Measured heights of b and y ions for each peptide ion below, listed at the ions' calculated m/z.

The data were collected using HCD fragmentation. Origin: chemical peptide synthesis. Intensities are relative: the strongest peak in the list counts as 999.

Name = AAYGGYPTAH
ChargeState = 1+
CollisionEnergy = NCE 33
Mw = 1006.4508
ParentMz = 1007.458
#Product m/z  rel. int.  assignment
156.077  322  y1
227.114  205  y2
328.162  80  y3
420.188  137  b5
425.214  999  y4
583.251  101  b6
588.278  80  y5
645.299  56  y6
702.321  89  y7
865.384  83  y8
END

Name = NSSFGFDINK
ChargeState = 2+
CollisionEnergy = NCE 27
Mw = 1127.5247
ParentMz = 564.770
#Product m/z  rel. int.  assignment
147.113  80  y1
202.082  481  b2
261.156  208  y2
289.114  147  b3
374.240  99  y3
420.716  73  y7^2
436.183  13  b4
489.267  119  y4
507.748  33  y9^2
636.335  158  y5
693.357  999  y6
840.425  631  y7
927.457  576  y8
1014.489  80  y9
END

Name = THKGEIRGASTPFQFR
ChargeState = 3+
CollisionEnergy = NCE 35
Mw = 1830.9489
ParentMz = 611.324
#Product m/z  rel. int.  assignment
175.119  242  y1
239.114  398  b2
322.187  15  y2
347.687  24  y5^2
367.209  17  b3
424.230  11  b4
450.246  15  y3
477.246  6  y8^2
519.278  10  b10^2
569.802  12  b11^2
597.314  34  y4
618.328  11  b12^2
640.349  291  y11^2
694.367  111  y5
704.870  22  y12^2
733.381  630  y13^2
795.415  13  y6
797.428  999  y14^2
865.958  17  y15^2
882.447  37  y7
953.484  19  y8
1010.505  67  y9
END

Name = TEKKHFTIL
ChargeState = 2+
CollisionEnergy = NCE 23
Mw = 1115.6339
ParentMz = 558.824
#Product m/z  rel. int.  assignment
132.102  68  y1
231.098  176  b2
245.186  124  y2
436.735  66  b7^2
443.779  189  y7^2
487.287  99  b4
493.277  999  b8^2
630.361  96  y5
758.456  40  y6
771.415  87  b6
872.462  83  b7
END

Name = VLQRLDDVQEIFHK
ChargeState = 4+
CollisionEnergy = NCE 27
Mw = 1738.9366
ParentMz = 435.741
#Product m/z  rel. int.  assignment
147.113  249  y1
213.160  322  b2
249.163  27  b4^2
272.666  89  y4^2
284.172  360  y2
337.187  36  y5^2
401.216  258  y6^2
420.732  200  b7^2
431.240  659  y3
450.751  155  y7^2
467.249  70  y11^3
470.267  66  b8^2
508.264  72  y8^2
509.935  806  y12^3
534.296  79  b9^2
544.324  613  y4
547.630  999  y13^3
655.359  241  b11^2
673.367  928  y5
700.370  134  y11^2
725.430  32  b6
764.399  87  y12^2
801.425  506  y6
840.457  646  b7
900.494  25  y7
939.526  99  b8
END

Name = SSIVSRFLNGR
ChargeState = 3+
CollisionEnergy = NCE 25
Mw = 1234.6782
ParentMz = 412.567
#Product m/z  rel. int.  assignment
175.071  100  b2
175.119  17  y1
232.140  6  y2
288.155  24  b3
315.682  5  b6^2
346.183  22  y3
381.722  7  y6^2
425.238  335  y7^2
459.267  11  y4
474.772  999  y8^2
531.314  829  y9^2
574.830  237  y10^2
606.336  14  y5
777.425  4  b7
1004.552  4  b9
END

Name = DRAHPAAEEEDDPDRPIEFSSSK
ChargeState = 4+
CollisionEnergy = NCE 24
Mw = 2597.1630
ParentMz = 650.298
#Product m/z  rel. int.  assignment
147.113  34  y1
234.145  23  y2
240.619  44  b4^2
289.146  47  b5^2
324.664  377  b6^2
360.183  164  b7^2
424.704  180  b8^2
447.732  15  y8^2
480.231  625  b4
489.225  140  b9^2
525.783  61  y9^2
553.747  97  b10^2
555.277  26  y5
568.912  25  b15^3
611.260  233  b11^2
631.822  999  y11^2
638.957  17  b17^3
648.321  42  b6
668.774  619  b12^2
681.972  60  b18^3
684.320  21  y6
689.336  203  y12^2
706.987  730  y19^3
719.358  29  b7
746.849  187  y13^2
774.813  41  b14^2
811.371  175  y14^2
848.401  22  b8
875.892  190  y15^2
894.457  33  y8
940.413  158  y16^2
975.932  451  y17^2
977.444  92  b9
1011.450  65  y18^2
1022.454  31  b18^2
1059.977  25  y19^2
END